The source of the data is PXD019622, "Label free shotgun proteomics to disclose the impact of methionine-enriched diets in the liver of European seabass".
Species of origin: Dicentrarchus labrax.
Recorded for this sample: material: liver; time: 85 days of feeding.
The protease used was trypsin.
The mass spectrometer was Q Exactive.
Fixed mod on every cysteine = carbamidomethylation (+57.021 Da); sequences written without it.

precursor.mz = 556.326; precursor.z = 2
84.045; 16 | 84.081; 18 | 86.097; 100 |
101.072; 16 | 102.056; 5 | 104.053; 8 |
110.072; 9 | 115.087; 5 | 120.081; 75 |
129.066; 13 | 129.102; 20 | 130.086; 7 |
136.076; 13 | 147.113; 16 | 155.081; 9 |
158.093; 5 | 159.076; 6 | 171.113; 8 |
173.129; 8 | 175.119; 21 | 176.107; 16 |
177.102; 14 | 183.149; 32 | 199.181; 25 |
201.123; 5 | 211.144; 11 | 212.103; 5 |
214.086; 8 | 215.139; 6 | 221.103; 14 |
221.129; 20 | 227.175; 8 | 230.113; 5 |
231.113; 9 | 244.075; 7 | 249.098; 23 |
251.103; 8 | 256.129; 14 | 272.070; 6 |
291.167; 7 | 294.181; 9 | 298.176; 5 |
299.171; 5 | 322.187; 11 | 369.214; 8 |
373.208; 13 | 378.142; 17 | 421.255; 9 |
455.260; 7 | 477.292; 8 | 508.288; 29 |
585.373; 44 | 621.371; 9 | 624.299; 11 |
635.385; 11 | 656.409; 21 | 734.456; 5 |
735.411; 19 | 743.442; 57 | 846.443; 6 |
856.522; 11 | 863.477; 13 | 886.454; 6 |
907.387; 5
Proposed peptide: TGPLSAPILSR (secure, 99%)
Chemical formula: C49H86N14O15; Monoisotopic mass: 1110.6397 Da; Share of listed intensity explained: 31%; Bonds covered: 6 of 10; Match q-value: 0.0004; Protein match: Ufm1-specific protease 2 (ufsp2, A0A8P4JXS1); Residues: 129-139
Fragment matches: Imm-L/I (86.097), y(7) (743.442), y(5) (585.373), y(1) (175.119), y(6) (656.409), b(3) (256.129), y(8) (856.522), y(9)^2+ (477.292), b(4) (369.214), b(2) (159.076), int PLS (298.176), y(1)-NH3 (158.093)
Probable second peptide in the scan: FTQNLSVFR [z=2] - y(2) (322.187), y(3) (421.255), y(4) (508.288), y(5) (621.371), y(6) (735.411), y(7) (863.477)